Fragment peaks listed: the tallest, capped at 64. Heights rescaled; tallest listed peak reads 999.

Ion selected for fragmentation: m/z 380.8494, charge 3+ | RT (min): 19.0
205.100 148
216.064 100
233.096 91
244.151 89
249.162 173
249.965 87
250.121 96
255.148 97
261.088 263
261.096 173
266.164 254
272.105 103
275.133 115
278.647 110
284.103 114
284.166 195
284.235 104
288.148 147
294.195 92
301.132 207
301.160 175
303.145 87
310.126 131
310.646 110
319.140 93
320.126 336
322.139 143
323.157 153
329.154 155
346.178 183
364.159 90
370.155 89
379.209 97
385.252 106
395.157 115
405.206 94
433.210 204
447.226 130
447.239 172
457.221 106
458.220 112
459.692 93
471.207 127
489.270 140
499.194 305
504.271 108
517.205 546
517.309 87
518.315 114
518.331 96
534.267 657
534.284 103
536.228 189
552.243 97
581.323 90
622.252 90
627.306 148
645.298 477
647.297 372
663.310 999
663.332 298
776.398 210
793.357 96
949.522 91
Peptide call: SNYIESYHK, probability 99%
Elemental formula: C51H73N13O17
Calculated mass: 1139.5247 Da
Error: +1.4 ppm
Intensity explained: 33%
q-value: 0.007
Fragment assignments:
| m/z | ion |
|---|---|
| 663.31 | y5 |
| 534.27 | y4 |
| 517.21 | int. ESYH |
| 645.30 | y5-18 |
| 266.16 | y2-18 |
| 776.40 | y6 |
| 284.17 | y2 |
| 447.24 | y3 |
| 323.16 | y5-18^2+ |

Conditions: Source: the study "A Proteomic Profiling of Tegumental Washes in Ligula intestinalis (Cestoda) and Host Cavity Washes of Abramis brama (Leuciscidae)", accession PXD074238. The study characterises the host–parasite interface between Ligula intestinalis plerocercoids and their fish host, the common bream. Proteomes of tegumental washes from the parasite surface and of body cavity washes from infected and uninfected bream were compared, with each sample run in duplicate. The digest was prepared with trypsin. Instrument used: timsTOF Pro.